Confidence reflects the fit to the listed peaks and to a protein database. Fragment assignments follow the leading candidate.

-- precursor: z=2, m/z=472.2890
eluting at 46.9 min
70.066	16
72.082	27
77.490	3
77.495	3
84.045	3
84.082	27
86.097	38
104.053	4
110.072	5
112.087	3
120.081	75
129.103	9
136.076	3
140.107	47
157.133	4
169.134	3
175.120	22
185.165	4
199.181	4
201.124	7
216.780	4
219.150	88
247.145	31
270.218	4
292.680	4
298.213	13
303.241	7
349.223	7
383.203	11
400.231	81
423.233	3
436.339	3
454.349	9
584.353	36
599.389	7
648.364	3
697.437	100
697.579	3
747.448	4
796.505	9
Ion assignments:
697.437,y5
219.150,a2
400.231,y3
120.081,imm F
86.097,imm L/I
584.353,y4
247.145,b2
72.082,imm V
175.120,y1
70.066,imm P
298.213,LK[Propionyl] internal
383.203,y3-NH3
796.505,y6
349.223,y5^2
292.680,y4^2
270.218,LK[Propionyl]-CO internal
84.045,imm Q-NH3
112.087,imm R-NH3
Plausible peptides:
1. FVLK[Propionyl]PQR (0.90)
Modified residues: propionylation on K4; Molecular formula: C45H74N12O10; Calculated mass: 942.5651 Da; Organism: Homo sapiens; Precursor neutral mass: 942.563 Da; Order not shown by the fragments: P5-Q6

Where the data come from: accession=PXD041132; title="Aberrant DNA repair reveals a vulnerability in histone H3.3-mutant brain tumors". Origin (species): Homo sapiens. Conditions of this sample: strain: U2OS; material: cells (histone gel bands from total extract). Protein digestion was performed with trypsin. For these measurements the instrument was Q Exactive HF and fragmentation was done by HCD.